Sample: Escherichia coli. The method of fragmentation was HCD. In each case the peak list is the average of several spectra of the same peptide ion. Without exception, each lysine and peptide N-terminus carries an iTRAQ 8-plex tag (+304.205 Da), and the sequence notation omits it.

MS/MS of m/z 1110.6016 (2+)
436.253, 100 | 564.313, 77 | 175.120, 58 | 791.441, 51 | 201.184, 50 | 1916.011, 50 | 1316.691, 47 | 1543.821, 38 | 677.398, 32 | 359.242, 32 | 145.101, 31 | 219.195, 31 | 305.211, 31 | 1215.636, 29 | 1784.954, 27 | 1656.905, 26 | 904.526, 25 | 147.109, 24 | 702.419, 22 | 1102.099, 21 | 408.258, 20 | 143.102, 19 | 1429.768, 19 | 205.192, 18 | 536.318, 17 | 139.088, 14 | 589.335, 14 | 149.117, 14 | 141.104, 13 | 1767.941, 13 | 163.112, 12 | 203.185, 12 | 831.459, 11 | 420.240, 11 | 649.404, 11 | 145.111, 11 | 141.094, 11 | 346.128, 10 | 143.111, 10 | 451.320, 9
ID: MQLNITGNNVEITEALR
Reliability: 0.99
Modified residues: only the fixed ones; Formula: C87[13C]7H162N27[15N]O31S; Calculated mass: 2219.1887 Da; Explained intensity: 67%; Source protein: Ribosome hibernation promoting factor (hpf, P0AFX0); Residues: 1-17; Organism: Escherichia coli; Order not shown by the fragments: G7-V10, T13-E14, A15-L16
Ions assigned:
175.120  y1
305.211  intact tag
359.242  y3
408.258  a1
436.253  b1
536.318  a2
564.313  b2
589.335  y5
649.404  a3
677.398  b3
702.419  y6
791.441  b4
831.459  y7
904.526  b5
1102.099  parent-NH3^2
1215.636  y11
1316.691  y12
1429.768  y13
1543.821  y14
1656.905  y15
1767.941  y16-NH3
1784.954  y16